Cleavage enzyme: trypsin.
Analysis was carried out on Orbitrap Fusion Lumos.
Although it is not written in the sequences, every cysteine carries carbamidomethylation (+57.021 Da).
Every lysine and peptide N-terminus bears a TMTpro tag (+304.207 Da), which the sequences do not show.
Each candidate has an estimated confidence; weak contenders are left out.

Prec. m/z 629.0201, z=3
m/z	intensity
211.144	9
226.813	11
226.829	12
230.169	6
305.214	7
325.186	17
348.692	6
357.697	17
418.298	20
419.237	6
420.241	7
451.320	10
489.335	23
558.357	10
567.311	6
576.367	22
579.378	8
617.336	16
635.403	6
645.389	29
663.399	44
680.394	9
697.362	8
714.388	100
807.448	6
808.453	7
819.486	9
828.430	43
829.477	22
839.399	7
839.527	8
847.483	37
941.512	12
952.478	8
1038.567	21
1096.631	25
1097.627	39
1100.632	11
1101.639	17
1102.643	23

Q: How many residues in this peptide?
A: The peptide is 16 residues long.

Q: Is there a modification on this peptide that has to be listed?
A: No, none.

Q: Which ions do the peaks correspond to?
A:
* 617.336 = y6
* 714.388 = y7 +P
* 357.697 = y7++
* 828.430 = y8 +N
* 941.512 = y9 +L
* 1038.567 = y10 +P
* 418.298 = b1 +L
* 489.335 = b2 +A
* 576.367 = b3 +S
* 663.399 = b4 +S
* 847.483 = b6 +PS
* 697.362 = y7-NH3
* 348.692 = y7-H2O++
* 558.357 = b3-H2O
* 645.389 = b4-H2O
* 829.477 = b6-H2O
* 635.403 = a4
* 819.486 = a6
* 211.144 = internal PL
* 325.186 = internal PLN
* 305.214 = whole tag

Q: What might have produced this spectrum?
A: LASSPSPLNPGTNVAR
Est. probability: 0.99

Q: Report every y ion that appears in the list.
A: y6, y7, y8, y9 and y10.

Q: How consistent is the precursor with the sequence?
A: Error -0.3 ppm vs. calculated m/z 629.0203.